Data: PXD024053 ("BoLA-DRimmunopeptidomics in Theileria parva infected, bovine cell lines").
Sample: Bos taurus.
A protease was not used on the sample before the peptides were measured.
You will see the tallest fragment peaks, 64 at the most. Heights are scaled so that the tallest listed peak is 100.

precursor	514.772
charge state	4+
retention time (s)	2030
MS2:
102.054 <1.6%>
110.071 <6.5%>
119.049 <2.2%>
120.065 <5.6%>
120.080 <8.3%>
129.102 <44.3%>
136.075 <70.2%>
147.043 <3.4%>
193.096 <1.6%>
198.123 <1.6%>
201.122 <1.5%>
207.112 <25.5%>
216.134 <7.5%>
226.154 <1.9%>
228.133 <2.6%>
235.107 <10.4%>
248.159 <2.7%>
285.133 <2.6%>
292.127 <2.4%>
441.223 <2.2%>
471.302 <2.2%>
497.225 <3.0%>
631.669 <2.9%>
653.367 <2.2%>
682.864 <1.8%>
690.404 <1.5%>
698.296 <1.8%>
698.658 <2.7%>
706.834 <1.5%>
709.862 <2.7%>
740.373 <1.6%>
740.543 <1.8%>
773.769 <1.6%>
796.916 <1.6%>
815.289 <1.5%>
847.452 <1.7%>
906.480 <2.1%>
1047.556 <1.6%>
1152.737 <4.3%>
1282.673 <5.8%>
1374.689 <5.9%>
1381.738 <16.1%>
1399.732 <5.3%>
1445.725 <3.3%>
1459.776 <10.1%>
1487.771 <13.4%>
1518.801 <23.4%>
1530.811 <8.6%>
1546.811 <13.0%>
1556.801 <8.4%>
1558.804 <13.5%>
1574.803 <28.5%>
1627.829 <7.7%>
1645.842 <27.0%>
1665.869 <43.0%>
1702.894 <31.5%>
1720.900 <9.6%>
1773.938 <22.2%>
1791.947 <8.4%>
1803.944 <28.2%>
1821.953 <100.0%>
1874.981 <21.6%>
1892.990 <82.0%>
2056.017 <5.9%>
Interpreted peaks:
y(1) 120.07
y(2) 248.16
y(11) 1282.67
y(12) 1381.74
y(13) 1518.80
y(14) 1665.87
y(16) 1821.95
y(17) 1892.99
y(17)^3 631.67
b(2) 235.11
b(3) 292.13
y(1)-18 102.05
y(12)-17^2 682.86
y(16)-18 1803.94
y(17)-18 1874.98
a(2) 207.11
internal-SK-18 198.12
internal-SI 201.12
internal-SK 216.13
internal-AGV 228.13
internal-FH 285.13
internal-GVFH 441.22
immonium H 110.07
immonium F 120.08
immonium Y 136.08
Likeliest peptide: YAGVFHVEKNGRYSISKT - 0.99
Calculated mass: 2055.0538 Da
Bonds covered: 9 of 17
Protein: CD44 antigen (CD44, Q29423)
Species: Bos taurus
Order not shown by the fragments: E8-S16